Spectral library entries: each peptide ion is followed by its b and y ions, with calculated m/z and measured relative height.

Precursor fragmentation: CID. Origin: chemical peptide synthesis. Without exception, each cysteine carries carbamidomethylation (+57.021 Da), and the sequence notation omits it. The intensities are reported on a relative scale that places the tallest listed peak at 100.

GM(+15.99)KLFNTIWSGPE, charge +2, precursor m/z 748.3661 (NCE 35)
688.330 100.0 = y6
575.246 53.0 = y5
674.840 44.0 = b12++
1163.573 36.0 = y10
921.486 33.0 = b8
903.421 16.0 = y8
1107.566 16.0 = b9
593.312 14.0 = b5
707.354 12.0 = b6
245.113 11.0 = y2
389.167 11.0 = y4
646.338 11.0 = y11++
1194.598 11.0 = b10
302.135 9.0 = y3
1251.619 9.0 = b11
789.378 8.0 = y7
808.402 8.0 = b7
1050.489 8.0 = y9
597.802 6.0 = b10++
719.855 5.0 = y12++
446.243 4.0 = b4
461.247 3.0 = b8++
333.159 2.0 = b3
626.313 2.0 = b11++
1291.668 2.0 = y11
554.286 1.0 = b9++

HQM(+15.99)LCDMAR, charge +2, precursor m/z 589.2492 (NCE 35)
912.374 100.0 = y7
377.197 75.3 = y3
801.302 57.1 = b6
520.720 39.0 = y8++
266.125 36.4 = b2
765.338 36.4 = y6
652.254 31.2 = y5
1040.432 24.7 = y8
492.223 16.9 = y4
526.244 10.4 = b4
1003.379 10.4 = b8
246.156 9.1 = y2
175.119 7.8 = y1
932.342 7.8 = b7
383.173 5.2 = y6++
413.160 5.2 = b3
686.275 3.9 = b5
456.690 2.6 = y7++
502.193 2.6 = b8++

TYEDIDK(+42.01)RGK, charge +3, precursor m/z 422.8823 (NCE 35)
501.764 100.0 = y8++
265.118 30.0 = b2
583.296 24.0 = y9++
379.730 13.0 = y6++
437.243 7.0 = y7++
509.188 3.0 = b4
737.299 3.0 = b6
394.161 1.0 = b3

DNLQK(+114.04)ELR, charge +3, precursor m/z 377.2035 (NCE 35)
450.767 100.0 = y6++
330.195 47.0 = y4++
417.246 24.0 = y3
507.788 24.0 = y7++
288.203 16.0 = y2
394.225 16.0 = y5++
343.161 15.0 = b3
230.077 14.0 = b2
471.220 9.0 = b4
357.182 8.0 = b5++
175.119 5.0 = y1
421.704 4.0 = b6++
478.246 2.0 = b7++

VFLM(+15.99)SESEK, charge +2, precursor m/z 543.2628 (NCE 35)
839.382 100.0 = y7
420.194 35.0 = y7++
726.297 30.0 = y6
247.144 26.0 = b2
579.262 17.0 = y5
493.729 16.0 = y8++
507.264 9.0 = b4
986.450 7.0 = y8
360.228 6.0 = b3
363.187 6.0 = y3
492.230 3.0 = y4
723.338 3.0 = b6
939.413 2.0 = b8

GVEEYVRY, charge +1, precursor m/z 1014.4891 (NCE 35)
729.357 100.0 = y5
833.415 69.0 = b7
600.314 62.0 = y4
578.246 13.0 = b5
677.314 12.0 = b6
437.251 10.0 = y3
415.182 8.0 = b4
338.182 4.0 = y2
858.399 4.0 = y6
957.468 3.0 = y7

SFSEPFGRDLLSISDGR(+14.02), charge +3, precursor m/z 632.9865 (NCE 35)
448.215 100.0 = y4
723.889 59.0 = y13++
831.926 56.0 = y15++
648.331 50.0 = y6
725.372 47.0 = b13++
625.314 37.0 = b11++
668.830 33.0 = b12++
768.888 31.0 = b14++
361.183 23.0 = y3
561.299 21.0 = y5
568.772 16.0 = b10++
246.156 13.0 = y2
761.415 11.0 = y7
788.410 7.0 = y14++
235.108 6.0 = b2
451.182 6.0 = b4
1136.537 6.0 = b10
1249.621 4.0 = b11
381.211 3.0 = y7++
601.828 3.0 = y11++
826.402 3.0 = b15++
322.140 2.0 = b3
324.669 2.0 = y6++
573.317 2.0 = y10++
675.362 2.0 = y12++
874.499 2.0 = y8
1336.653 2.0 = b12
454.717 1.0 = b8++
512.230 1.0 = b9++
548.235 1.0 = b5
752.325 1.0 = b7
989.526 1.0 = y9
1023.453 1.0 = b9

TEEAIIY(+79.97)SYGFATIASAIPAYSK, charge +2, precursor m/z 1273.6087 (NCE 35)
565.298 100.0 = y5
907.488 48.0 = y9
1192.657 30.0 = y12
1396.747 30.0 = y14
1121.620 26.0 = y11
1981.919 21.0 = b18
678.382 17.0 = y6
836.451 16.0 = y8
1020.572 15.0 = y10
1646.842 14.0 = y16
1339.726 13.0 = y13
1207.492 12.0 = b10
1425.597 10.0 = b12
1889.872 9.0 = y17
1639.729 8.0 = b14
1354.560 7.0 = b11
1559.810 7.0 = y15
749.419 6.0 = y7
900.375 6.0 = b7
1150.470 6.0 = b9
1710.766 6.0 = b15
1868.835 5.0 = b17
397.208 4.0 = y3
657.345 4.0 = b6
1058.524 4.0 = y19++
544.261 3.0 = b5
1158.564 3.0 = y21++
1526.645 3.0 = b13
431.177 2.0 = b4
468.245 2.0 = y4
945.440 2.0 = y17++
987.407 2.0 = b8
1094.042 2.0 = y20++
1223.085 2.0 = y22++
1797.798 2.0 = b16

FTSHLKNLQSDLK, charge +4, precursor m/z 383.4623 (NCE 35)
424.551 100.0 = b11+++
462.256 57.0 = y4
260.197 45.0 = y2
461.925 32.0 = y12+++
428.242 24.0 = y11+++
375.224 9.0 = y3
357.700 8.0 = b6++
529.814 5.0 = y9++
636.323 5.0 = b11++
249.123 4.0 = b2
399.231 4.0 = y10+++
473.214 4.0 = b4
336.155 3.0 = b3
535.293 3.0 = b9++
147.113 2.0 = y1
237.111 2.0 = b4++
352.203 2.0 = y6++
409.224 2.0 = y7++
471.264 2.0 = b8++
314.512 1.0 = b8+++
353.545 1.0 = y9+++
414.722 1.0 = b7++
598.343 1.0 = y10++

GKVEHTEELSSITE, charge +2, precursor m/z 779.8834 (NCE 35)
706.357 100.0 = b13++
655.833 63.0 = b12++
1310.659 31.0 = b12
1023.511 30.0 = b9
1110.543 16.0 = b10
599.291 13.0 = b11++
649.340 13.0 = y6
249.108 11.0 = y2
910.427 11.0 = b8
637.791 10.0 = y11++
1197.575 9.0 = b11
536.256 7.0 = y5
551.294 7.0 = b5
1145.532 6.0 = y10
512.259 5.0 = b9++
555.775 5.0 = b10++
652.341 5.0 = b6
449.224 3.0 = y4
687.325 3.0 = y12++
1008.473 3.0 = y9
362.192 2.0 = y3
414.235 2.0 = b4
751.373 2.0 = y13++
907.425 2.0 = y8
1274.575 2.0 = y11
1373.643 2.0 = y12
573.270 1.0 = y10++

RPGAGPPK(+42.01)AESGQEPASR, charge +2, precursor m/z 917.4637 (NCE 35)
1404.687 100.0 = b14
430.241 69.0 = y4
831.396 62.0 = y8
1003.532 50.0 = b10
1580.766 35.0 = y16
1677.819 14.0 = y17
874.489 13.0 = b9
1275.644 13.0 = b13
803.452 12.0 = b8
1659.808 11.0 = b17
830.408 10.0 = b17++
698.347 9.0 = y13++
1147.585 9.0 = b12
1395.686 9.0 = y13
439.241 8.0 = b5
1572.776 8.0 = b16
1031.475 7.0 = y10
1090.564 7.0 = b11
1452.708 7.0 = y14
744.363 6.0 = y7
839.413 5.0 = y17++
702.847 4.0 = b14++
1298.634 4.0 = y12
1523.745 4.0 = y15
559.283 3.0 = y5
751.373 3.0 = b15++
790.887 3.0 = y16++
960.438 3.0 = y9
311.183 2.0 = b3
502.270 2.0 = b10++
726.857 2.0 = y14++
786.892 2.0 = b16++
382.220 1.0 = b4
536.294 1.0 = b6
545.786 1.0 = b11++
633.347 1.0 = b7
649.820 1.0 = y12++

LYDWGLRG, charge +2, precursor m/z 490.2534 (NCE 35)
703.352 100.0 = y6
277.155 27.0 = b2
402.246 23.0 = y4
588.325 23.0 = y5
392.182 19.0 = b3
452.737 19.0 = b7++
578.261 7.0 = b4
866.416 7.0 = y7
433.711 5.0 = y7++
232.140 4.0 = y2
345.224 4.0 = y3
748.366 3.0 = b6
635.282 2.0 = b5

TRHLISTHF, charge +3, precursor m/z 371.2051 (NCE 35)
491.225 100.0 = y4
473.764 62.0 = b8++
395.215 59.0 = b3
508.299 52.0 = b4
354.711 47.0 = b6++
166.086 43.0 = y1
311.195 36.0 = b5++
604.309 30.0 = y5
254.653 23.0 = b4++
303.145 19.0 = y2
359.200 14.0 = y6++
129.582 7.0 = b2++
198.111 7.0 = b3++
258.156 6.0 = b2
404.193 6.0 = y3
202.600 5.0 = y3++
809.463 5.0 = b7
405.235 3.0 = b7++
427.730 3.0 = y7++
621.383 3.0 = b5
717.393 2.0 = y6
246.116 1.0 = y4++

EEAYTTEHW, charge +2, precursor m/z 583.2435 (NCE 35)
673.294 100.0 = y5
572.246 40.0 = y4
836.357 17.0 = y6
907.394 13.0 = y7
471.199 10.0 = y3
342.156 7.0 = y2
454.201 5.0 = y7++
418.682 4.0 = y6++
259.092 3.0 = b2
205.097 2.0 = y1
330.130 2.0 = b3
493.193 2.0 = b4
961.390 2.0 = b8